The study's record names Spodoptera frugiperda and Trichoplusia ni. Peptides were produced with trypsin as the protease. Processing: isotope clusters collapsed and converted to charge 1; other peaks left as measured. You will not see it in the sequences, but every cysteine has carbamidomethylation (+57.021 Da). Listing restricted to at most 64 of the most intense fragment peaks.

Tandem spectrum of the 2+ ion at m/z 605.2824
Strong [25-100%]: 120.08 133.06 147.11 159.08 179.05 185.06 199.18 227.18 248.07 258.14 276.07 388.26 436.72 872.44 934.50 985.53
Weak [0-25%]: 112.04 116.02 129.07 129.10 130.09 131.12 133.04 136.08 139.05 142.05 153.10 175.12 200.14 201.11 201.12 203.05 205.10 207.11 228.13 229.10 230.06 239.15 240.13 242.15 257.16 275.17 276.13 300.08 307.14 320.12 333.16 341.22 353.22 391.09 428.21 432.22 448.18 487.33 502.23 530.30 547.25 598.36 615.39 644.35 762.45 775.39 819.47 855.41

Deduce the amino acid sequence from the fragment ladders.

Precursor (2+) at m/z 605.2824: neutral mass 1208.550 Da.

y ions, from the C-terminus, starting at water plus a proton (19.018):
y1 147.11: +128.09 = K
y2 275.17: +128.06 = Q
y3 388.26: +113.09 = L/I
y4 487.33: +99.07 = V
y5 615.39: +128.06 = Q
y6 762.45: +147.06 = F
y7 819.47: +57.02 = G
y8 934.50: +115.03 = D
Gap between the last y ion and the whole peptide (MH+): 275.06 = tentatively C(+57.02) + D, order unknown

b series (read from the N-terminus; start 1.007, a proton):
b2 276.07: +275.06 = tentatively C(+57.02) + D, order unknown
b3 391.09: +115.02 = D

These steps get as far as (275.06 Da)DGFQVLQK, leaving the gaps open. Each L may be isoleucine.

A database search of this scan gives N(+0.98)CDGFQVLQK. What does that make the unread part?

275.06 = N(+0.98)C(+57.02) (calculated 275.058)
Calculated mass 1208.550 Da; observed 1208.550 Da.

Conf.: 0.99
Identified fragments:
248.07: a2+
258.14: y2-NH3+
388.26: y3+
147.11: y1+
276.07: b2+
934.50: y8+
120.08: imm F
819.47: y7+
275.17: y2+
130.09: y1-NH3+
129.10: y1-H2O+
257.16: y2-H2O+
448.18: int(DGFQ)
487.33: y4+
333.16: int(GFQ)
133.04: imm C(cam)
320.12: int(DGF)
432.22: int(GFQV)
598.36: y5-NH3+
615.39: y5+
391.09: b3+
341.22: int(QVL)
762.45: y6+